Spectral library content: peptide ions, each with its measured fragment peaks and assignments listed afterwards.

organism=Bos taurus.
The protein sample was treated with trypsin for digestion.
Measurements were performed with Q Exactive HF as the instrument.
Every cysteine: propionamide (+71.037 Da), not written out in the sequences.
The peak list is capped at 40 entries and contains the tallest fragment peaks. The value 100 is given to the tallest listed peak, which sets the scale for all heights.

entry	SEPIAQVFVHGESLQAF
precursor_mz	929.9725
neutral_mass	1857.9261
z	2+
| peak_mz | rel_int | annotation |
| ---: | ---: | ---: |
| 136.0757 | 36 |  |
| 147.1133 | 17 |  |
| 159.0923 | 22 |  |
| 166.0865 | 42 | y(1) |
| 171.1132 | 15 |  |
| 175.1198 | 17 |  |
| 183.1491 | 100 |  |
| 189.0869 | 28 | a(2) |
| 200.1038 | 23 |  |
| 201.1238 | 22 |  |
| 211.1439 | 47 |  |
| 217.0824 | 27 | b(2) |
| 227.1037 | 15 |  |
| 237.1246 | 17 | y(2) |
| 244.1664 | 19 |  |
| 282.1809 | 40 | int(PIA) |
| 314.1353 | 38 | b(3) |
| 347.1716 | 33 | y(3)-H2O |
| 365.1812 | 19 | y(3) |
| 410.2403 | 50 | int(PIAQ) |
| 480.2452 | 18 | b(5)-H2O |
| 498.2605 | 22 | b(5) |
| 499.2977 | 20 |  |
| 574.2999 | 15 | b(11)-H2O^2+ |
| 583.3030 | 23 | b(11)^2+ |
| 648.3599 | 25 |  |
| 652.3057 | 17 |  |
| 703.8702 | 55 |  |
| 739.3914 | 21 |  |
| 888.4167 | 21 | y(8) |
| 898.4409 | 22 |  |
| 1068.5571 | 18 |  |
| 1073.4835 | 38 |  |
| 1074.5032 | 20 |  |
| 1134.5529 | 28 | y(10) |
| 1196.5962 | 36 |  |
| 1233.6228 | 20 | y(11) |
| 1344.6572 | 19 | y(12)-NH3 |
| 1432.7205 | 30 | y(13) |
| 1476.7540 | 15 | b(14)-H2O |
Match probability: 0.99

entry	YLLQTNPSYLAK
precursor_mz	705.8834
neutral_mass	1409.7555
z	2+
| peak_mz | rel_int | annotation |
| ---: | ---: | ---: |
| 125.0367 | 24 |  |
| 129.1022 | 37 | y(1)-H2O |
| 136.0754 | 83 | Y immonium |
| 147.1134 | 24 | y(1) |
| 165.4638 | 18 |  |
| 212.9584 | 39 |  |
| 242.1488 | 30 | int(LQ) |
| 249.1600 | 100 | a(2) |
| 272.9456 | 20 |  |
| 277.1536 | 93 | b(2) |
| 678.3768 | 48 | y(6) |
| 792.4268 | 25 | y(7) |
| 893.4705 | 64 | y(8) |
| 1021.5256 | 29 | y(9) |
| 1134.6060 | 47 | y(10) |
Match probability: 0.99

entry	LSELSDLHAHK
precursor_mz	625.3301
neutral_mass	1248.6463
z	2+
| peak_mz | rel_int | annotation |
| ---: | ---: | ---: |
| 102.0552 | 44 | E immonium |
| 110.0715 | 24 | H immonium |
| 129.1023 | 20 | y(1)-H2O |
| 130.0864 | 15 | y(1)-NH3 |
| 147.1126 | 33 | y(1) |
| 155.1178 | 10 |  |
| 173.1283 | 55 | a(2) |
| 183.1127 | 54 | b(2)-H2O |
| 189.0868 | 15 | int(SE-CO) |
| 199.0710 | 16 | int(SE-H2O) |
| 201.1232 | 62 | b(2) |
| 209.1030 | 18 | int(HA) |
| 215.1388 | 19 |  |
| 217.0817 | 40 | int(SE) |
| 266.1607 | 22 | y(2)-H2O |
| 284.1712 | 37 | y(2) |
| 312.1550 | 94 | b(3)-H2O |
| 330.1655 | 63 | b(3) |
| 355.2083 | 32 | y(3) |
| 460.7497 | 19 | y(8)^2+ |
| 492.2668 | 31 | y(4) |
| 507.2624 | 9 |  |
| 516.2669 | 25 | y(9)-H2O^2+ |
| 524.2458 | 19 |  |
| 525.2692 | 18 | y(9)^2+ |
| 560.2797 | 9 | y(10)-NH3^2+ |
| 568.7872 | 45 | y(10)^2+ |
| 605.3510 | 35 | y(5) |
| 616.3220 | 9 | precursor-H2O^2+ |
| 637.3293 | 9 |  |
| 661.3065 | 10 |  |
| 720.3779 | 26 | y(6) |
| 789.3973 | 14 | y(7)-H2O |
| 807.4086 | 100 | y(7) |
| 902.4834 | 9 | y(8)-H2O |
| 903.4407 | 9 |  |
| 920.4935 | 46 | y(8) |
| 1031.5243 | 9 | y(9)-H2O |
| 1049.5345 | 24 | y(9) |
| 1136.5686 | 18 | y(10) |
Match probability: 0.99

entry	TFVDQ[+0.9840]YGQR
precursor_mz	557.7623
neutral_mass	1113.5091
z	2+
| peak_mz | rel_int | annotation |
| ---: | ---: | ---: |
| 84.0447 | 3 | Q-NH3 immonium |
| 84.0812 | 3 |  |
| 85.2563 | 1 |  |
| 86.0970 | 6 |  |
| 96.2633 | 2 |  |
| 101.0712 | 6 | Q immonium |
| 120.0808 | 9 | F immonium |
| 129.1025 | 4 |  |
| 136.0757 | 3 | Y immonium |
| 147.1130 | 1 |  |
| 175.1191 | 7 | y(1) |
| 176.1063 | 2 |  |
| 177.1017 | 3 |  |
| 187.1079 | 1 | int(VD-CO) |
| 187.1448 | 1 |  |
| 215.1024 | 3 | int(VD) |
| 219.1489 | 5 |  |
| 221.1283 | 100 | a(2) |
| 221.1464 | 2 |  |
| 244.0935 | 1 |  |
| 249.1233 | 46 | b(2) |
| 286.1490 | 1 | y(2)-NH3 |
| 303.1716 | 1 |  |
| 330.1808 | 1 | b(3)-H2O |
| 343.1678 | 2 | y(3)-NH3 |
| 348.1910 | 2 | b(3) |
| 360.1981 | 6 | y(3) |
| 476.2128 | 1 |  |
| 506.2254 | 1 |  |
| 523.2608 | 13 | y(4) |
| 634.2948 | 2 |  |
| 642.3930 | 1 |  |
| 652.3032 | 15 | y(5) |
| 766.3557 | 1 |  |
| 767.1760 | 2 |  |
| 767.3301 | 32 | y(6) |
| 865.4147 | 3 |  |
| 866.3994 | 40 | y(7) |
| 867.7870 | 1 |  |
| 987.5673 | 1 |  |
Match probability: 0.99

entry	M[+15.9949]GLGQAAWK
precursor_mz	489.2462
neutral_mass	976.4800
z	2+
| peak_mz | rel_int | annotation |
| ---: | ---: | ---: |
| 70.0655 | 18 |  |
| 72.0811 | 25 |  |
| 74.0604 | 45 |  |
| 84.0808 | 15 | K-NH3 immonium |
| 86.0966 | 74 | L/I immonium |
| 87.0792 | 8 |  |
| 101.0707 | 12 | Q immonium |
| 112.0869 | 8 |  |
| 120.0807 | 34 |  |
| 122.3156 | 8 |  |
| 122.3249 | 9 |  |
| 129.1020 | 28 | y(1)-H2O |
| 130.0862 | 23 | y(1)-NH3 |
| 141.0650 | 7 | b(2)-CH4SO |
| 147.1126 | 49 | y(1) |
| 159.0908 | 21 | W immonium |
| 175.1186 | 100 |  |
| 177.0683 | 16 | a(2) |
| 205.0640 | 48 | b(2) |
| 212.9768 | 8 |  |
| 219.1490 | 8 |  |
| 226.1176 | 9 |  |
| 226.1544 | 17 |  |
| 254.1494 | 15 | b(3)-CH4SO |
| 273.1197 | 22 |  |
| 290.1485 | 14 | a(3) |
| 318.1470 | 37 | b(3) |
| 333.1913 | 35 | y(2) |
| 404.2301 | 14 | y(3) |
| 420.7208 | 9 |  |
| 457.2476 | 70 | precursor-CH4SO^2+ |
| 466.6824 | 12 |  |
| 472.2594 | 18 |  |
| 475.2676 | 15 | y(4) |
| 480.7357 | 14 | precursor-NH3^2+ |
| 581.3015 | 14 | b(7)-CH4SO |
| 660.3437 | 58 | y(6) |
| 773.4305 | 14 | y(7) |
| 830.4550 | 13 | y(8) |
| 840.4415 | 18 |  |
Match probability: 0.99

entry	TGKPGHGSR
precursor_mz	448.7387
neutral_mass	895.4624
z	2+
| peak_mz | rel_int | annotation |
| ---: | ---: | ---: |
| 67.8095 | 3 |  |
| 70.0658 | 1 | P immonium |
| 74.0606 | 2 | a(1) |
| 84.0812 | 9 | K-NH3 immonium |
| 110.0715 | 3 | H immonium |
| 129.1024 | 100 |  |
| 131.0818 | 1 | a(2) |
| 147.1129 | 2 |  |
| 159.0765 | 3 | b(2) |
| 175.1188 | 3 | y(1) |
| 186.1237 | 24 | int(GK) |
| 228.6194 | 2 | y(4)^2+ |
| 251.1513 | 1 |  |
| 258.1451 | 2 |  |
| 269.1606 | 4 | b(3)-H2O |
| 276.1551 | 2 |  |
| 287.1717 | 6 | b(3) |
| 292.1415 | 1 | int(PGH) |
| 305.6564 | 14 | y(6)^2+ |
| 319.1722 | 3 | y(3) |
| 361.1909 | 2 | y(7)-NH3^2+ |
| 369.7039 | 9 | y(7)^2+ |
| 384.2261 | 2 | b(4) |
| 398.2141 | 3 | y(8)^2+ |
| 426.7262 | 2 |  |
| 430.2298 | 3 |  |
| 439.7328 | 4 | precursor-H2O^2+ |
| 440.2278 | 3 | precursor-NH3^2+ |
| 456.2313 | 3 | y(4) |
| 513.2522 | 5 | y(5) |
| 550.2729 | 1 |  |
| 592.3027 | 2 |  |
| 593.2796 | 2 | y(6)-NH3 |
| 610.3052 | 71 | y(6) |
Match probability: 0.99